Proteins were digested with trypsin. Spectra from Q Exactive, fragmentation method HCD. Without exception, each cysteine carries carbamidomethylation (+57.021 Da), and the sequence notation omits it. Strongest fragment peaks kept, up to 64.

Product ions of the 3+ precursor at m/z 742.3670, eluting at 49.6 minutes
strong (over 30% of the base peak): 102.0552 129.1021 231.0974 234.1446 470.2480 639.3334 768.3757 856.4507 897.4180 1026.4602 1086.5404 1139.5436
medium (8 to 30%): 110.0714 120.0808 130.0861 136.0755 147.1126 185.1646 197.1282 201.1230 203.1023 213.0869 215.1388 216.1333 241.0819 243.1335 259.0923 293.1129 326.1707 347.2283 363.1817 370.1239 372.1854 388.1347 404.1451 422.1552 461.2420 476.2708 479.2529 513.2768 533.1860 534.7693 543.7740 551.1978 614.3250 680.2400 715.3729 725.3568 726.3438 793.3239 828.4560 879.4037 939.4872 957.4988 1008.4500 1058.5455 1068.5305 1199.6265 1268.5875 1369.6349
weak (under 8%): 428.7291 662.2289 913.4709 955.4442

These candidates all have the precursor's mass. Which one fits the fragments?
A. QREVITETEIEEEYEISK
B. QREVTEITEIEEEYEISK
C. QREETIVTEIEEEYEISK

B (QREVTEITEIEEEYEISK).

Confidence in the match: very strong, 99%
Fragment annotation: 1086.5404 -> b9 | 1026.4602 -> y8 | 897.4180 -> y7 | 856.4507 -> b7 | 234.1446 -> y2 | 129.1021 -> y1-H2O | 1139.5436 -> y9 | 102.0552 -> E immonium | 231.0974 -> internal-TE | 639.3334 -> y5 | 470.2480 -> b8-H2O^2+ | 768.3757 -> y6 | 939.4872 -> b8-H2O | 347.2283 -> y3 | 215.1388 -> internal-IT | 136.0755 -> Y immonium | 476.2708 -> y4 | 147.1126 -> y1 | 957.4988 -> b8 | 479.2529 -> b8^2+ | 293.1129 -> internal-EY | 1008.4500 -> y8-H2O | 197.1282 -> internal-IT-H2O | 534.7693 -> b9-H2O^2+ | 259.0923 -> internal-EE | 1268.5875 -> y10 | 243.1335 -> internal-EI | 213.0869 -> internal-TE-H2O | 614.3250 -> b5 | 725.3568 -> b6-H2O | 1369.6349 -> y11 | 1068.5305 -> b9-H2O | 551.1978 -> internal-EEEY | 1199.6265 -> b10 | 130.0861 -> y1-NH3 | 203.1023 -> internal-TE-CO | 241.0819 -> internal-EE-H2O | 201.1230 -> internal-VT | 422.1552 -> internal-EEY | 1058.5455 -> a9 | 543.7740 -> b9^2+ | 726.3438 -> b6-NH3 | 513.2768 -> b4 | 879.4037 -> y7-H2O | 828.4560 -> a7 | 372.1854 -> b6^2+ | 404.1451 -> internal-EEY-H2O | 363.1817 -> b6-H2O^2+ | 388.1347 -> internal-EEE | 216.1333 -> y2-H2O | 370.1239 -> internal-EEE-H2O | 428.7291 -> b7^2+